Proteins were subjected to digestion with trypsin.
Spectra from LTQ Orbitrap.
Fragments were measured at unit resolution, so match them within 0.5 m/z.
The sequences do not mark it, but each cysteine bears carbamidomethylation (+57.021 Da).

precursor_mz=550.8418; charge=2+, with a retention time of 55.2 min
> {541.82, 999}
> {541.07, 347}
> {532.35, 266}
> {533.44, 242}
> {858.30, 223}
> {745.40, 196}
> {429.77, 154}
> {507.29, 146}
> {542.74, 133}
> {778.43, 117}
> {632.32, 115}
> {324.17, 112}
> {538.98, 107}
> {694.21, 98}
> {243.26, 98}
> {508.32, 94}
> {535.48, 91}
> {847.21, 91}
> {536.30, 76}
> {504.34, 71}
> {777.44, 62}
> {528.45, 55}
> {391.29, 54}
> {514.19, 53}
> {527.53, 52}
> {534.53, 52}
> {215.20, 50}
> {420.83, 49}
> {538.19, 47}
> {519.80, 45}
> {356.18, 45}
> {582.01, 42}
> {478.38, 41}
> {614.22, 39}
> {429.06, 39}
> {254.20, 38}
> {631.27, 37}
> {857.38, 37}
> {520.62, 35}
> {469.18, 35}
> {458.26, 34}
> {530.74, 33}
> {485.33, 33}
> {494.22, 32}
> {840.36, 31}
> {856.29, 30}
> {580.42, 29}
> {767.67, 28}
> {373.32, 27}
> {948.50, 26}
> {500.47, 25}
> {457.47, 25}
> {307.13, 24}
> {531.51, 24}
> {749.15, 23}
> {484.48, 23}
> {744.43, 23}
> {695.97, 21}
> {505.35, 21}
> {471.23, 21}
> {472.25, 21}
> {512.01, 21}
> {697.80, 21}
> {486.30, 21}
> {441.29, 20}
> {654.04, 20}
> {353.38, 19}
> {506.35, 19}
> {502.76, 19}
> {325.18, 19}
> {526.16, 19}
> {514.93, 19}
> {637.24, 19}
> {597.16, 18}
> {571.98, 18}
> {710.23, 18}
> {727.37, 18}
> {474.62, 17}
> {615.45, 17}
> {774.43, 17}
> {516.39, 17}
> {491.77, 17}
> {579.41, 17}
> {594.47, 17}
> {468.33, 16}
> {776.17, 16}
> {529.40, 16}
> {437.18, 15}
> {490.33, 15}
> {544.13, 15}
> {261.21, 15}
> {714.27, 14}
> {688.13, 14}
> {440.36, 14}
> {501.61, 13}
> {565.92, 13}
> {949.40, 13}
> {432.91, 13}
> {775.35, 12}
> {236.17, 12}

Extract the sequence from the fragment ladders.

The precursor has m/z 550.8418 and charge 2+, which gives a neutral mass of 1099.669 Da.

Beginning at water plus a proton (19.018), read the y ions from the C-terminus:
y 254.20: +235.18 = an unresolved gap
y 391.29: +137.09 = H
y 504.34: +113.05 = L/I
y 632.32: +127.98 = K/Q
y 745.40: +113.08 = L/I
y 858.30: +112.90 = L/I
The last y ion falls 242.38 short of MH+, which corresponds to possibly E + L/I, or K/Q + N

b ladder (N-terminus first), start = proton (1.007):
b2 243.26: +242.25 = possibly E + L/I, or K/Q + N
b3 356.18: +112.92 = L/I
b4 469.18: +113.00 = L/I
b 847.21: +378.03 = an unresolved gap
b 948.50: +101.29 = T
What remains between the final b ion and the whole peptide (MH+, less water)? 134.17 = an unresolved gap

These steps get as far as <242.25>LL(K/Q)LHT<134.17>, leaving the gaps open. Each L may be isoleucine.

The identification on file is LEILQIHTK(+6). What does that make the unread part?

The gap of 242.25 is LE, calculated 242.127.
The gap of 134.17 is K(+6), calculated 134.115.
Peptide mass: 1099.670 Da (calculated).

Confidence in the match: 99%
Marked peaks: y2 (254.20) | y3 (391.29) | y4 (504.34) | y5 (632.32) | y6 (745.40) | y7 (858.30) | y7^2 (429.77) | b2 (243.26) | b3 (356.18) | b4 (469.18) | b7 (847.21) | b8 (948.50) | y5-H2O (614.22) | a2 (215.20) | precursor-H2O^2 (541.82) | y4 isotope (505.35) | b8 isotope (949.40)